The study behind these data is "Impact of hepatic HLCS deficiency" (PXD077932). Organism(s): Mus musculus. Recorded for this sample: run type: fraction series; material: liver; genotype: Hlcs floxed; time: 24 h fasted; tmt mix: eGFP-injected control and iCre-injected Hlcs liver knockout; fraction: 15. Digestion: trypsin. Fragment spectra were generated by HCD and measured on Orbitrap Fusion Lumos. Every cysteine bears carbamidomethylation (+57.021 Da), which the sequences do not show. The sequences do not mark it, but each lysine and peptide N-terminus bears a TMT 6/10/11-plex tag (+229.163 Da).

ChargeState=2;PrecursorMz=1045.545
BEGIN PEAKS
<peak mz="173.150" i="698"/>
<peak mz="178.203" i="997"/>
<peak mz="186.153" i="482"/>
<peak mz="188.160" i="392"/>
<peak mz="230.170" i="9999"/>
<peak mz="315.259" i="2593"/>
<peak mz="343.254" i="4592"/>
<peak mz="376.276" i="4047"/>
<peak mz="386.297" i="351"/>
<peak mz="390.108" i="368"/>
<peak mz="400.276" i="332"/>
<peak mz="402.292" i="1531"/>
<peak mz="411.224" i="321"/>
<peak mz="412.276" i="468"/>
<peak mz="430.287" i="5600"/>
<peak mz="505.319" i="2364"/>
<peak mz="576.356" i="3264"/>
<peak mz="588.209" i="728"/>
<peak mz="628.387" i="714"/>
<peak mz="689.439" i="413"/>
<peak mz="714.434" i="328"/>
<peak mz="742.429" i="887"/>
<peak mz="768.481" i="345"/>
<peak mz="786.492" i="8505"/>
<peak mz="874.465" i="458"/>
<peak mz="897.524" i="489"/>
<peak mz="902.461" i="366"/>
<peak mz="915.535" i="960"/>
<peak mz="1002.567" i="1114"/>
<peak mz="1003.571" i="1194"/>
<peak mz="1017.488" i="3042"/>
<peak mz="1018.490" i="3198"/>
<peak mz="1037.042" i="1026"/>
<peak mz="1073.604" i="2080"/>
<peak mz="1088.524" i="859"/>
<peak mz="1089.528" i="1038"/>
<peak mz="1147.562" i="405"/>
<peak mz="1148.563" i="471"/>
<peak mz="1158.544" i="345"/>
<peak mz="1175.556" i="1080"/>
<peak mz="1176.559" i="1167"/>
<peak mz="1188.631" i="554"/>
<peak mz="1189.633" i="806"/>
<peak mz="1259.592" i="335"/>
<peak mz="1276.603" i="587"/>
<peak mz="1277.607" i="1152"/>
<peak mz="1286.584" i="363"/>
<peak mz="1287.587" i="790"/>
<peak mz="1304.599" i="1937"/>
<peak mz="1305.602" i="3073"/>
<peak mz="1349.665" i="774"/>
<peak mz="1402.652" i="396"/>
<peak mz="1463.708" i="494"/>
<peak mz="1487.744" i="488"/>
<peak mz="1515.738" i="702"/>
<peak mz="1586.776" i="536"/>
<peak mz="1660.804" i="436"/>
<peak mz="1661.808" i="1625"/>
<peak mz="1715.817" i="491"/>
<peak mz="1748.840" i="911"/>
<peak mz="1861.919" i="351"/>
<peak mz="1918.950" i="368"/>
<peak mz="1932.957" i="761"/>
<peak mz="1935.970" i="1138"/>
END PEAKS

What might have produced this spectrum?
LSPTNCDASEPLAEK (prob. 99%)

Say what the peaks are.
230.170,whole tag
315.259,a1
343.254,b1
376.276,y1
390.108,int(NCD)
402.292,a2
411.224,int(EPLA)
412.276,b2-H2O
430.287,b2
505.319,y2
576.356,y3
588.209,int(PTNCD)
628.387,b4
689.439,y4
714.434,a5
742.429,b5
768.481,y5-H2O
786.492,y5
874.465,a6
897.524,y6-H2O
902.461,b6
915.535,y6
1002.567,y7
1003.571,y7 iso1
1017.488,b7
1018.490,b7 iso1
1037.042,p-NH3^2+
1073.604,y8
1088.524,b8
1089.528,b8 iso1
1147.562,a9
1148.563,a9 iso1
1175.556,b9
1176.559,b9 iso1
1188.631,y9
1189.633,y9 iso1
1276.603,a10
1286.584,b10-H2O
1304.599,b10
1305.602,b10 iso1
1660.804,y13

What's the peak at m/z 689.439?
You are looking at y4 at m/z 689.439, which corresponds to the last 4 residues (LAEK), charge 1+.

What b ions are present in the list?
b1, b2, b4, b5, b6, b7, b8, b9 and b10.

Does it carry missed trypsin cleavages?
Missed cleavages: none.

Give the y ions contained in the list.
y1, y2, y3, y4, y5, y6, y7, y8, y9 and y13.